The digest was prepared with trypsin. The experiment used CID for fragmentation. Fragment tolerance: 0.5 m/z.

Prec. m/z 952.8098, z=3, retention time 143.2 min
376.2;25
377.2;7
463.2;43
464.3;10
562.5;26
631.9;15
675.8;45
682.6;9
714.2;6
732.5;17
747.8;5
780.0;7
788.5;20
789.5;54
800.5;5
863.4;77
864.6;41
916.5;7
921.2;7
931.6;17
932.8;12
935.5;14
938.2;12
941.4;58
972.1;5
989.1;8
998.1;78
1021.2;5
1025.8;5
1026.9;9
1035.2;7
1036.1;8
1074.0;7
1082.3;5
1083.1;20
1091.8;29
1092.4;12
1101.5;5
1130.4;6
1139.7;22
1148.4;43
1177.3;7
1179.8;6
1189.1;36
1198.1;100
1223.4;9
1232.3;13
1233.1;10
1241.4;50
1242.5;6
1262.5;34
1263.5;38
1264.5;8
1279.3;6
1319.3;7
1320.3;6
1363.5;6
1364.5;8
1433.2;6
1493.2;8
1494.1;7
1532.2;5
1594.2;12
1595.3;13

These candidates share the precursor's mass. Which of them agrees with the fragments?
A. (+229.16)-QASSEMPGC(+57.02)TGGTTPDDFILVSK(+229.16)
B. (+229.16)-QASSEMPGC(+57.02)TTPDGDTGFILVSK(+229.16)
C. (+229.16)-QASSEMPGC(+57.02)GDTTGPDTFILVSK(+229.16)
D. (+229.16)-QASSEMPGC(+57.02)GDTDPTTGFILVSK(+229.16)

Answer: A ((+229.16)-QASSEMPGC(+57.02)TGGTTPDDFILVSK(+229.16)). Ion types: b and y; matched: 16 for A, 10 for B, 9 for C and 9 for D.

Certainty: 0.99
Identified fragments:
376.2 → y1
377.2 → y1 iso1
463.2 → y2
464.3 → y2 iso1
562.5 → y3
631.9 → y9++
682.6 → y10++
714.2 → b5-H2O
732.5 → b5
788.5 → y5
863.4 → b6
935.5 → y6
1025.8 → b18-H2O++
1035.2 → b18++
1091.8 → b19++
1148.4 → b20++
1177.3 → b9
1232.3 → b22-H2O++
1241.4 → b22++
1262.5 → y9
1363.5 → y10